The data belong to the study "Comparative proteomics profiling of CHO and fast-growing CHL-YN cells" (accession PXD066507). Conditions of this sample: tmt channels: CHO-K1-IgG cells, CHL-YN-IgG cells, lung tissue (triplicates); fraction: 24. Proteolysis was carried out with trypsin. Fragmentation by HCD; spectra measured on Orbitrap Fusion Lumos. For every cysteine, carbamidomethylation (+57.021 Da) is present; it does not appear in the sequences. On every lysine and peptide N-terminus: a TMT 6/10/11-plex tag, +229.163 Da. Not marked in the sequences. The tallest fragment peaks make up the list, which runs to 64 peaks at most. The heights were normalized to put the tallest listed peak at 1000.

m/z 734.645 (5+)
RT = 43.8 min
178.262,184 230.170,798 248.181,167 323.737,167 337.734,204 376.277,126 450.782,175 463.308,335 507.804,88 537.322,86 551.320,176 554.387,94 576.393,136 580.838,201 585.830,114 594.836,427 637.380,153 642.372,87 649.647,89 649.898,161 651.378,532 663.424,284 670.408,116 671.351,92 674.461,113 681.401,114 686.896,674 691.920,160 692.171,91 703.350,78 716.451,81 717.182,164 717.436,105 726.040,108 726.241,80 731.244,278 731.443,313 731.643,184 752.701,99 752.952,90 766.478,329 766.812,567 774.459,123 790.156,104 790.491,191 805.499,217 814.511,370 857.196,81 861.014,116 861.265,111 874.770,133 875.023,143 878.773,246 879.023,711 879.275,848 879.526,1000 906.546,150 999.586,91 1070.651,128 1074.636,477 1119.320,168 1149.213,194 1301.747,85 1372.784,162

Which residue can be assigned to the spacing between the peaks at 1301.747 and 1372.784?
With a residue mass of 71.037, alanine (A) matches the gap of 71.037.

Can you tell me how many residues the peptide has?
Residue count: 26.

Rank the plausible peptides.
SKPENSSLAPTGGKPVKPATAASLSK (confidence 0.99)

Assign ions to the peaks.
230.170: tag ion
686.896: b(9)++
766.812: y(17)+++ isotope
651.378: b(8)++
1074.636: y(9)
594.836: b(7)++
814.511: y(12)++
463.308: y(2)
766.478: y(17)+++
731.443: precursor-NH3^5 isotope
663.424: y(4)
731.244: precursor-NH3^5
805.499: y(6)
337.734: b(2)++
1149.213: y(17)++
790.491: y(18)+++ isotope
731.643: precursor-NH3^5 2nd isotope
551.320: b(6)++
450.782: b(4)++
1372.784: b(9)
906.546: y(7)
576.393: y(3)
376.277: y(1)
670.408: PTGGK internal
681.401: b(14)+++
585.830: b(7)-H2O++
674.461: b(2)
717.436: y(5)-NH3
790.156: y(18)+++
554.387: KPV internal
507.804: b(5)++
642.372: b(8)-H2O++
1301.747: b(8)
716.451: y(10)++